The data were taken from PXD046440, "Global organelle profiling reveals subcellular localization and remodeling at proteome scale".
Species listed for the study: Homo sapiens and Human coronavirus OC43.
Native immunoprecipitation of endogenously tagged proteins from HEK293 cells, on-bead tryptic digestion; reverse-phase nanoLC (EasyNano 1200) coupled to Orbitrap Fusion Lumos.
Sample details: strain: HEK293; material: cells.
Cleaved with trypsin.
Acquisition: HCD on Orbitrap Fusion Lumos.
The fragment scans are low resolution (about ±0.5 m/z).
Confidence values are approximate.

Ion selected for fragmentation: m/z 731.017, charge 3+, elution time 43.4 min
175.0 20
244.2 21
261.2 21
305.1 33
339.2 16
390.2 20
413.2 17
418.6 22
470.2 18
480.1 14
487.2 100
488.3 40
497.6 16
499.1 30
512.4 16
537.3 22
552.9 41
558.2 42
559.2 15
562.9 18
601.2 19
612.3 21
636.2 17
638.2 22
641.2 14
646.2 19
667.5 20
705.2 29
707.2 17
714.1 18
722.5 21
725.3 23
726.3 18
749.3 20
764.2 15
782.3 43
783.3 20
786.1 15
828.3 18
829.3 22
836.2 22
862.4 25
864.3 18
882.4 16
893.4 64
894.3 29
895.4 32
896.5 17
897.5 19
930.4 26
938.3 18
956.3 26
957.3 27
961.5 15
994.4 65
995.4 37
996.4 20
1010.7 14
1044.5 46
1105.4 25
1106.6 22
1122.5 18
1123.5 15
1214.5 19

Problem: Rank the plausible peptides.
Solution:
- SSPGTQDLLGIQTGMM(ox)APENK | fairly confident, 90%
- SSPGTQDLLGIQTGM(ox)MAPENK | doubtful, 10%
Localization is not certain.

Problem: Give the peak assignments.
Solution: y2 (261.2); y3 (390.2); y4 (487.2); y6 (705.2); y7 (836.2); y8 (893.4); y9 (994.4); y10 (1122.5); b2 (175.0); b8 (786.1); b10 (956.3); y10-17 (1105.4); b9-17 (882.4); y5 or b6 (558.2); p-18(3+) (725.3); y4 M+1 (488.3); y8 M+1 (894.3); y9 M+1 (995.4); y10 M+1 (1123.5)

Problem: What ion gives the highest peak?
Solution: m/z 487.2 is due to y4, that is, the last 4 residues (PENK), charge 1+.

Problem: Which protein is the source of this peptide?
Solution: Centrosomal protein of 170 kDa (CEP170, Q5SW79, Homo sapiens), residues 312 to 332.

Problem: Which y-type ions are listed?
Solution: y2, y3, y4, y6, y7, y8, y9 and y10.

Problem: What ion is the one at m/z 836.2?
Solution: The signal at m/z 836.2 corresponds to y7, namely the last 7 residues (MMAPENK), charge 1+.